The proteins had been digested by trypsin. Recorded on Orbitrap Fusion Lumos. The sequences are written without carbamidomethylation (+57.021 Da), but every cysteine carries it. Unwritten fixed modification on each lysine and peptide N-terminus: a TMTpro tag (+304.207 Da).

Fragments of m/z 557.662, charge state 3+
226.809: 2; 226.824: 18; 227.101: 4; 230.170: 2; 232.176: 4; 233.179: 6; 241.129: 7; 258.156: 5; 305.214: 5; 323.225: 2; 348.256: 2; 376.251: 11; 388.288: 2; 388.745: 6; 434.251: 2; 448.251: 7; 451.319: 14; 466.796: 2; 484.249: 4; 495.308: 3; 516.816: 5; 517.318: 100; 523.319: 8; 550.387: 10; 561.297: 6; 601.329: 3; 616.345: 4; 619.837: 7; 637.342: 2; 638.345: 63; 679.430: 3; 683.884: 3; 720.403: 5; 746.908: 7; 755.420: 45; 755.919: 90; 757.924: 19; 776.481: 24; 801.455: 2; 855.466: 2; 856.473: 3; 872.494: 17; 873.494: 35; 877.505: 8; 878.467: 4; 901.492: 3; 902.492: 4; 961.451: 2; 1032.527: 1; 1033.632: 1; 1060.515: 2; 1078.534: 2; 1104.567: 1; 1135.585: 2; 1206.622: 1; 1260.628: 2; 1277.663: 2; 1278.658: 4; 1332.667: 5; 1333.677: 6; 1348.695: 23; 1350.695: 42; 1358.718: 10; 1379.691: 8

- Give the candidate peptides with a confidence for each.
  AFDTRPEVK (almost certain)

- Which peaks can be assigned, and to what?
  305.214 -> cleaved tag | 348.256 -> a1 | 376.251 -> b1 | 388.745 -> y4^2 | 448.251 -> b5^2 | 451.319 -> y1 | 466.796 -> y5^2 | 484.249 -> internal TRPE | 517.318 -> y6^2 | 523.319 -> b2 | 550.387 -> y2 | 561.297 -> b7^2 | 638.345 -> b3 | 679.430 -> y3 | 776.481 -> y4 | 878.467 -> b5-17 | 1033.632 -> y6 | 1104.567 -> b7-17

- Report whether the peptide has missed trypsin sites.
  No missed cleavages.

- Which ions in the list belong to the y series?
  y1, y2, y3, y4, y5 and y6.

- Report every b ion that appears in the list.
  b1, b2, b3, b5 and b7.